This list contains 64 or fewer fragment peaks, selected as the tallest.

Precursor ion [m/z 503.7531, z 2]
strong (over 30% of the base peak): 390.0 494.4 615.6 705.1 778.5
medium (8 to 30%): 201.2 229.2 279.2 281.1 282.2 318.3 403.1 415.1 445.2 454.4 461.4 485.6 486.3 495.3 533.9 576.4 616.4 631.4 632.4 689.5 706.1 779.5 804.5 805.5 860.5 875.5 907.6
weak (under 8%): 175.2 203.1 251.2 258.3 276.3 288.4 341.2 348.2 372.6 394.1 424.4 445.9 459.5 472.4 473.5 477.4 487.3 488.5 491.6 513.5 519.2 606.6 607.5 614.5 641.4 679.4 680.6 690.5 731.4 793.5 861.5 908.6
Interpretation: VEFHFAEK
Posterior probability: 0.99
Chemical formula: C48H67N11O13; Precursor error: -0.3 ppm; Matched intensity: 39%; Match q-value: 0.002; Observed mass: 1005.492 Da; Order not shown by the fragments: F5-A6
Identified fragments:
m/z 778.5: y6
m/z 390.0: y6²⁺
m/z 494.4: y4
m/z 779.5: y6 M+1
m/z 229.2: b2
m/z 631.4: y5
m/z 201.2: a2
m/z 454.4: y7²⁺
m/z 860.5: b7
m/z 632.4: y5 M+1
m/z 907.6: y7
m/z 276.3: y2
m/z 861.5: b7 M+1
m/z 477.4: y4-NH3
m/z 908.6: y7 M+1
m/z 731.4: b6
m/z 258.3: y2-H2O
m/z 348.2: a3

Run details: Organisms in this study: Bathymodiolus thermophilus and Bathymodiolus azoricus. Sample details: material: gill tissue. The sample was digested using trypsin. Expect fragment mass errors of up to 0.5 m/z.